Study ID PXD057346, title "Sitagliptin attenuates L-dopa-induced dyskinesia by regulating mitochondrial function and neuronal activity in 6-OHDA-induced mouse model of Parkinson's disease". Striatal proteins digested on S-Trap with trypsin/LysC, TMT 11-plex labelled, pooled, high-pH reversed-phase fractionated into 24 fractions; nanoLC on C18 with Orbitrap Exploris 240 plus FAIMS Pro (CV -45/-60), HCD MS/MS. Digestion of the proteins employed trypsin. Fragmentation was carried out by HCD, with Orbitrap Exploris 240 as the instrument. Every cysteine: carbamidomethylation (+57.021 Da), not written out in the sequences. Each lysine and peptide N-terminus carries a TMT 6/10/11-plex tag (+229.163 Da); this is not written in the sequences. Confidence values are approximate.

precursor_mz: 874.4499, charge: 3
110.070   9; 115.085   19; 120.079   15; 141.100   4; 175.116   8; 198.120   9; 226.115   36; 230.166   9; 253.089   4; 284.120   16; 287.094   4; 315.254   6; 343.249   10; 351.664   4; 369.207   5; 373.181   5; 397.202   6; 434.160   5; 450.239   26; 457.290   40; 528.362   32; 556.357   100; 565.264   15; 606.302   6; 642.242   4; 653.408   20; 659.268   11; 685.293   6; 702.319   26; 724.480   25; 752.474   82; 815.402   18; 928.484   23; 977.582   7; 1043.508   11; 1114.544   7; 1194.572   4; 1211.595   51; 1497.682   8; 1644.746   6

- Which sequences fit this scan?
  #1 INVPVPQFGGGDPADIIHDFQR (0.99)

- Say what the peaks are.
  110.070 = Imm-H | 120.079 = Imm-F | 175.116 = y1 | 198.120 = internal PQ-CO | 226.115 = internal PQ | 230.166 = whole tag | 253.089 = internal HD | 284.120 = internal DPA | 287.094 = internal GGGD | 315.254 = a1 | 343.249 = b1 | 351.664 = y5 2+ | 373.181 = internal PQF | 397.202 = internal PADI | 450.239 = y3 | 457.290 = b2 | 528.362 = a3 | 556.357 = b3 | 565.264 = y4 | 606.302 = y10 2+ | 653.408 = b4 | 685.293 = y5-NH3 | 702.319 = y5 | 724.480 = a5 | 752.474 = b5 | 815.402 = y6 | 928.484 = y7 | 977.582 = b7 | 1043.508 = y8 | 1114.544 = y9 | 1194.572 = y10-NH3 | 1211.595 = y10 | 1497.682 = y14 | 1644.746 = y15

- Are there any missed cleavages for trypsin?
  No, none.